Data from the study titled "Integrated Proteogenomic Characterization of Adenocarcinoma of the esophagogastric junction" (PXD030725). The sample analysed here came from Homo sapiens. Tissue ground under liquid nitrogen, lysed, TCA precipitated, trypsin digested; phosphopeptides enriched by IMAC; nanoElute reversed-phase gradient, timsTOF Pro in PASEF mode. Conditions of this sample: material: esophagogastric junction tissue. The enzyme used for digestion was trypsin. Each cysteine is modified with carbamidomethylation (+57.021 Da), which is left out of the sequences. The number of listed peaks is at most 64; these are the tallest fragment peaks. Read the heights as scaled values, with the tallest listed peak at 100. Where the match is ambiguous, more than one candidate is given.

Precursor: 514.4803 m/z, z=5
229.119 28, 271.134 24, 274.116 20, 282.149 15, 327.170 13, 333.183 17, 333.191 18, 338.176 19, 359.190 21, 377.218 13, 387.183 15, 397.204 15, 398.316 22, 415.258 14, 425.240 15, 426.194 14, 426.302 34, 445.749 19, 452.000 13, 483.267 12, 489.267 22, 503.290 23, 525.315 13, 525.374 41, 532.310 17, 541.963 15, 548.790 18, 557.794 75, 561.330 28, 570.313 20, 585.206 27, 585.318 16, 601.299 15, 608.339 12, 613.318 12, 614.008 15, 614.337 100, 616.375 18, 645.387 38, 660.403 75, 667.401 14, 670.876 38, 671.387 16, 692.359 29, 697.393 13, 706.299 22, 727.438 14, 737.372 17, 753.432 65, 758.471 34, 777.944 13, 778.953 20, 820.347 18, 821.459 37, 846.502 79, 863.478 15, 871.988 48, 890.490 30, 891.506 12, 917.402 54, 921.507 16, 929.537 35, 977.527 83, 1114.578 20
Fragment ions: 503.290 y4 | 616.375 y5 +L | 753.432 y6 +H | 377.218 y6++ | 890.490 y7 +H | 445.749 y7++ | 977.527 y8 +S | 489.267 y8++ | 1114.578 y9 +H | 557.794 y9++ | 614.337 y10++ +L | 670.876 y11++ +I | 777.944 y13++ +TI | 821.459 y14++ +S | 871.988 y15++ +T | 614.008 y16+++ +P | 229.119 b2 +VE | 548.790 y9-H2O++ | 863.478 y15-NH3++ | 425.240 b4-H2O | 387.183 internal-PTST
First choice: VEITASQPTSTIILHSHHLQISR (99%)
Modifications: none
Monoisotopic mass: 2567.3820 Da
Mass error: -6.6 ppm
Protein match: Endoplasmic reticulum aminopeptidase 1 (ERAP1, Q9NZ08)
Observed mass: 2567.365 Da
Residues the ladder does not order: V1-E2, I3-Q7, T11-I12, Q20-R23
Apparently also in the isolation window: VGNILQLGSK (2+, m/z 514.81): 532.310 y5 | 645.387 y6 | 758.471 y7 | 929.537 y9